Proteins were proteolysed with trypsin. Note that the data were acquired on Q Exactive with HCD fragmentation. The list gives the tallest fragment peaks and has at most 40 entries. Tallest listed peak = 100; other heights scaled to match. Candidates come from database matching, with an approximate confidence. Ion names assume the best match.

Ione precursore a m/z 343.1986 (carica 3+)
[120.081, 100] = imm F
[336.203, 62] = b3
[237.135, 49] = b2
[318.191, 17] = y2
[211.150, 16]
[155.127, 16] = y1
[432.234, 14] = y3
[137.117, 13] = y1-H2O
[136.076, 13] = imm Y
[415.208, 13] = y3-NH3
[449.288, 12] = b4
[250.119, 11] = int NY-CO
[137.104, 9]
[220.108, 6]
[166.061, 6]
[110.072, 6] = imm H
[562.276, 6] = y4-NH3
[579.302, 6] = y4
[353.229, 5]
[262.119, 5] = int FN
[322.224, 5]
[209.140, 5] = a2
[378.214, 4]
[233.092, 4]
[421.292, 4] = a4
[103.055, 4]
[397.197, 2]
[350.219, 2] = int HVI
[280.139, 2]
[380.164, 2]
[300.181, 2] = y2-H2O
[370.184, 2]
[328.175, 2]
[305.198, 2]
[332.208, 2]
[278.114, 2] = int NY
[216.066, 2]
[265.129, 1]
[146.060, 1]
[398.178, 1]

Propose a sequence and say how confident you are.
VHVIFNYK[Label:13C(6)15N(2)]
Match confidence: very high

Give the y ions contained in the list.
y1, y2, y3 and y4.